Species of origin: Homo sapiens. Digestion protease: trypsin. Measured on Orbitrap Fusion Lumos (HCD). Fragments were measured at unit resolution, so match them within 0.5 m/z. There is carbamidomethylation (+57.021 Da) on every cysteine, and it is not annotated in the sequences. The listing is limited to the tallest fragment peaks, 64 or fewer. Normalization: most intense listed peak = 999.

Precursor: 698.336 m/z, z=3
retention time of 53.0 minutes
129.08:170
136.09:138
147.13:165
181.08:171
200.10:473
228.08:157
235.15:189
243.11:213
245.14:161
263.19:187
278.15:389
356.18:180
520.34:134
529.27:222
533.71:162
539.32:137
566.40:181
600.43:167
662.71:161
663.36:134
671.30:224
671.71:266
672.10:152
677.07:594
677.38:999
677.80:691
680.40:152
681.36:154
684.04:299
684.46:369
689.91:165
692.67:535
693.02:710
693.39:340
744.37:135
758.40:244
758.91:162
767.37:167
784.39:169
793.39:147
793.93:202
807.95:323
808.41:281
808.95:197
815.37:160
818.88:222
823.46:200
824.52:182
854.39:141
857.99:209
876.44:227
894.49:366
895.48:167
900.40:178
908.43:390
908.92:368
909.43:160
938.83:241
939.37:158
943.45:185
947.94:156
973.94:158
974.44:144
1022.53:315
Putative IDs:
1. (+43.01)-RPLEM(+15.99)EQQQAYRPEMK	moderate, 75%
Annotation: 129.08 y1-H2O | 136.09 immonium Y | 147.13 y1 | 200.10 b1 | 278.15 y2 | 539.32 b4 | 600.43 b9++ | 692.67 p-H2O+++ | 815.37 b6 | 823.46 y6 | 876.44 y7-H2O | 894.49 y7 | 895.48 y7 M+1 | 908.43 b14++ | 943.45 b7 | 947.94 y15++ | 973.94 b15++ | 1022.53 y8